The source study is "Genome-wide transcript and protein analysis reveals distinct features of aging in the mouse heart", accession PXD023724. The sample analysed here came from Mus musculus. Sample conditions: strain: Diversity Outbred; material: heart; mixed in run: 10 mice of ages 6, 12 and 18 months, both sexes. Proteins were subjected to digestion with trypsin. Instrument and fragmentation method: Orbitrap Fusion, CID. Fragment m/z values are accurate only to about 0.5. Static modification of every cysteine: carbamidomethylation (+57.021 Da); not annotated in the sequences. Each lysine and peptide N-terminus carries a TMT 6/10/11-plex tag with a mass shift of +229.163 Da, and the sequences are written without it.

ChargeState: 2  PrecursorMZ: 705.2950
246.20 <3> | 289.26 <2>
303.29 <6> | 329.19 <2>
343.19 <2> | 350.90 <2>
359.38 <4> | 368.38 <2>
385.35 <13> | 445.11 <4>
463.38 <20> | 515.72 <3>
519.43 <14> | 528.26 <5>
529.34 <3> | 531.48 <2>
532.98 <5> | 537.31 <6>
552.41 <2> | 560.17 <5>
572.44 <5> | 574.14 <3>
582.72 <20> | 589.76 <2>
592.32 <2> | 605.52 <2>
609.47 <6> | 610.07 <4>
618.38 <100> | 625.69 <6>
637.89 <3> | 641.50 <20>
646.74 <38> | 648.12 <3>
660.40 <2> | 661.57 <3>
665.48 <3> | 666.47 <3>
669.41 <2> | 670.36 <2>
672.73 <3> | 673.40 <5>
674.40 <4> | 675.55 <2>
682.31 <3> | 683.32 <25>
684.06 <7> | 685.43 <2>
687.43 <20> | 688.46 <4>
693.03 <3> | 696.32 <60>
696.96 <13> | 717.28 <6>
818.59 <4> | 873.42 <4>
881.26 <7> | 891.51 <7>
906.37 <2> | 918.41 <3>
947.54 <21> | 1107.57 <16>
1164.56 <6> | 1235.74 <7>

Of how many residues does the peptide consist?
The peptide is 11 residues long.

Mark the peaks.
{"y_3": 246.20, "y_4": 303.29, "y_5": 463.38, "y_6": 592.32, "y_9": 891.51, "b_1": 359.38, "b_2": 519.43, "b_5": 818.59, "b_6": 947.54, "b_7": 1107.57, "b_8": 1164.56, "b_9": 1235.74, "y_9-18": 873.42, "b_4-18": 685.43, "parent-18^2": 696.32}

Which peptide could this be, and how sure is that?
ECPSDECGAGV
Estimated confidence: near certain

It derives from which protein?
Ubiquitin-ribosomal protein eS31 fusion protein (Rps27a, P62983), residues 120 to 130.

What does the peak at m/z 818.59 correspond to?
At m/z 818.59: b_5, corresponding to the first 5 residues (ECPSD), charge 1+.